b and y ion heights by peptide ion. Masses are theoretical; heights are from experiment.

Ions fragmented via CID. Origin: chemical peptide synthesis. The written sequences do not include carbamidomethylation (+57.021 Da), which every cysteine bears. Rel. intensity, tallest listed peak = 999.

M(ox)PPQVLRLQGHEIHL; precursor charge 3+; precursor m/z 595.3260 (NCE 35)
245.095	42	b2
269.161	60	y2
324.677	21	y5(2+)
342.148	9	b3
353.188	11	y6(2+)
382.245	55	y3
417.217	10	y7(2+)
419.734	9	b7(2+)
470.207	62	b4
476.276	49	b8(2+)
511.287	19	y4
540.305	42	b9(2+)
551.809	182	y9(2+)
569.275	49	b5
608.352	64	y10(2+)
637.345	34	b11(2+)
648.346	14	y5
657.886	99	y11(2+)
682.359	9	b6
701.867	163	b12(2+)
705.368	112	y6
721.915	166	y12(2+)
758.409	160	b13(2+)
770.441	999	y13(2+)
818.968	198	y14(2+)
826.938	97	b14(2+)
833.426	11	y7
838.460	3	b7
946.510	16	y8
951.544	2	b8
1079.603	2	b9
1102.612	1	y9
1136.625	2	b10
1215.696	1	y10
1273.683	2	b11
1314.764	1	y11

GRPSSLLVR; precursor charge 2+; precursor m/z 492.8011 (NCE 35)
175.119	166	y1
214.130	210	b2
243.127	1	b5(2+)
274.187	23	y2
294.197	4	y5(2+)
299.669	10	b6(2+)
311.183	2	b3
356.211	61	b7(2+)
386.240	317	y7(2+)
387.271	31	y3
398.215	9	b4
405.745	28	b8(2+)
464.290	35	y8(2+)
485.247	22	b5
500.355	31	y4
587.388	100	y5
598.331	96	b6
674.420	81	y6
711.415	264	b7
771.472	999	y7
810.483	275	b8

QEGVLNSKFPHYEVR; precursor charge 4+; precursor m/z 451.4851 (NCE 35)
175.119	11	y1
202.119	4	y3(2+)
235.122	3	y5(3+)
258.108	15	b2
267.473	4	y6(3+)
274.187	82	y2
283.650	56	y4(2+)
315.130	2	b3
316.496	3	y7(3+)
352.180	79	y5(2+)
359.194	16	y8(3+)
388.205	79	y9(3+)
400.706	44	y6(2+)
403.230	91	y3
413.216	42	b11(3+)
414.198	11	b4
426.219	150	y10(3+)
428.730	6	b8(2+)
463.914	999	y11(3+)
467.570	4	b12(3+)
474.240	104	y7(2+)
496.937	38	y12(3+)
502.264	5	b9(2+)
510.584	48	b13(3+)
515.944	16	y13(3+)
527.282	9	b5
538.288	54	y8(2+)
550.790	1	b10(2+)
558.958	37	y14(3+)
566.293	223	y4
581.804	89	y9(2+)
619.320	18	b11(2+)
638.825	64	y10(2+)
641.325	3	b6
695.367	17	y11(2+)
703.352	8	y5
728.357	6	b7
744.902	2	y12(2+)
765.373	1	b13(2+)
773.412	1	y13(2+)
800.405	26	y6
947.473	11	y7
1003.521	1	b9
1075.568	1	y8
1162.600	1	y9

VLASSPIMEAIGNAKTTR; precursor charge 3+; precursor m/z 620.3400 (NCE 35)
175.119	1	y1
189.111	1	y3(2+)
213.160	55	b2
253.158	2	y4(2+)
276.167	3	y2
284.197	16	b3
371.229	10	b4
374.209	3	y7(2+)
377.214	4	y3
458.261	13	b5
466.270	5	y9(2+)
505.309	6	y4
530.791	7	y10(2+)
555.314	6	b6
576.346	14	y5
596.311	8	y11(2+)
652.853	6	y12(2+)
668.398	6	b7
690.389	3	y6
701.380	120	y13(2+)
744.896	67	y14(2+)
747.411	4	y7
788.412	173	y15(2+)
792.427	4	b16(2+)
799.438	12	b8
823.930	999	y16(2+)
860.495	3	y8
880.472	42	y17(2+)
928.481	2	b9
931.532	5	y9
999.518	1	b10
1060.575	2	y10
1112.602	1	b11
1191.615	1	y11
1401.752	1	y13

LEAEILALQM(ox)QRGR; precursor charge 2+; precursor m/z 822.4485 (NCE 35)
232.140	23	y2
243.134	38	b2
314.171	74	b3
388.242	15	y3
443.214	102	b4
488.261	30	y8(2+)
516.300	50	y4
556.298	130	b5
601.345	261	y10(2+)
663.336	60	y5
665.867	29	y11(2+)
669.382	999	b6
701.385	833	y12(2+)
735.393	33	b13(2+)
740.419	197	b7
765.906	69	y13(2+)
853.503	95	b8
904.478	23	y7
975.515	33	y8
981.562	62	b9
1088.599	33	y9
1128.597	42	b10
1256.656	9	b11
1401.763	8	y12
1412.757	77	b12
1469.778	50	b13

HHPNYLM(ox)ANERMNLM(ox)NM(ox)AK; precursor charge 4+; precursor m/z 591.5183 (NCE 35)
183.096	5	y3(2+)
217.100	11	b5(3+)
218.150	4	y2
240.118	11	y4(2+)
243.614	28	b4(2+)
254.794	10	b6(3+)
275.125	100	b2
313.635	6	y5(2+)
325.146	187	b5(2+)
327.485	9	b8(3+)
365.185	15	y3
370.177	33	y6(2+)
372.178	14	b3
381.688	261	b6(2+)
423.863	37	y10(3+)
427.199	17	y7(2+)
455.205	438	b7(2+)
460.547	24	b11(3+)
479.228	39	y4
485.556	44	y12(3+)
486.221	110	b4
490.724	133	b8(2+)
504.227	30	b12(3+)
534.568	227	y13(3+)
542.242	46	b13(3+)
570.770	93	y9(2+)
572.263	133	y14(3+)
579.936	139	b14(3+)
612.267	38	b10(2+)
626.264	91	y5
626.617	91	y15(3+)
628.948	36	b15(3+)
635.291	98	y10(2+)
649.284	276	b5
690.317	14	b11(2+)
692.312	250	y11(2+)
696.983	229	y17(3+)
727.831	669	y12(2+)
739.348	41	y6
739.653	41	b18(3+)
742.669	34	y18(3+)
755.838	31	b12(2+)
762.368	126	b6
801.349	999	y13(2+)
812.859	82	b13(2+)
853.391	10	y7
857.891	106	y14(2+)
869.401	23	b14(2+)
909.404	22	b7
939.422	27	y15(2+)
942.919	2	b15(2+)
980.441	5	b8
984.431	4	y8
996.444	5	y16(2+)
1044.970	9	y17(2+)
1073.458	1	b17(2+)
1094.484	1	b9
1113.500	1	y18(2+)

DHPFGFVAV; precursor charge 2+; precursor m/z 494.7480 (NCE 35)
189.123	140	y2
249.111	1	b4(2+)
253.093	8	b2
288.192	25	y3
350.146	3	b3
351.156	2	b6(2+)
400.690	69	b7(2+)
436.208	999	b8(2+)
437.235	21	y8(2+)
554.236	3	b5
701.304	64	b6
736.403	9	y7
800.373	403	b7
871.410	401	b8
873.462	8	y8